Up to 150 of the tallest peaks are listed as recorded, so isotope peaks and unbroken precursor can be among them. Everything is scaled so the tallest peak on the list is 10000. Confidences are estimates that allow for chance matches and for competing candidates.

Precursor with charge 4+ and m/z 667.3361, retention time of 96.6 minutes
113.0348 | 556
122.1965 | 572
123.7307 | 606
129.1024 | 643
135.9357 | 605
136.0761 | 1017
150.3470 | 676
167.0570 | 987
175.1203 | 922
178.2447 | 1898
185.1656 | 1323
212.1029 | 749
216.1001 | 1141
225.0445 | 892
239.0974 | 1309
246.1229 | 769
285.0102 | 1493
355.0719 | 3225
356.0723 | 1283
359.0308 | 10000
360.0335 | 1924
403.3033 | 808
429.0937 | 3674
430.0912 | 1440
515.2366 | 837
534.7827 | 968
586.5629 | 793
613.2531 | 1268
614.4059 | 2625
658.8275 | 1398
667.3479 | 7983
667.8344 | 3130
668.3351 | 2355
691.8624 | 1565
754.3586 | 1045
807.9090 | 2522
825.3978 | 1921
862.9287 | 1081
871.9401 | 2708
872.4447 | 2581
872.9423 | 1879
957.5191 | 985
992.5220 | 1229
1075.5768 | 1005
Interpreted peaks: y3 +KKK (403.3033); y5 +PN (614.4059); y15++ (807.9090); y17++ +GA (871.9401); y20++ +AAV (992.5220); b6 (754.3586); b7 +A (825.3978); y1-H2O (129.1024); y10-NH3++ (534.7827); y17-H2O++ (862.9287); a2 (185.1656); int GAS (216.1001); imm(Y) (136.0761); y17++ iso1 (872.4447); y17++ iso2 (872.9423)
Call: VIC(cam)YFAAVGASQQEGGAEVDPNKKK
How sure: probable
Formula: C116H184N32O38S
Monoisotopic mass: 2665.3170 Da
Precursor mass error: -0.6 ppm
Matched intensity: 30%
Cleavages seen: 7 of 24
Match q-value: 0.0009
From protein: Myosin-4 (unc-54, P02566)
Organism: Caenorhabditis elegans
Precursor neutral mass: 2665.315 Da

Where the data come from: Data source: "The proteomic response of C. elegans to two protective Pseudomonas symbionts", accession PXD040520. The biological source of the sample is Caenorhabditis elegans. Recorded for this sample: material: whole body; genotype: wild type; treatment: Pseudomonas lurida MYb11; time: 12 h post L4 (young adult); medium: peptone-free medium plates. Enzyme used for proteolysis: trypsin. MS2 spectra: HCD, acquired on Orbitrap Fusion Lumos.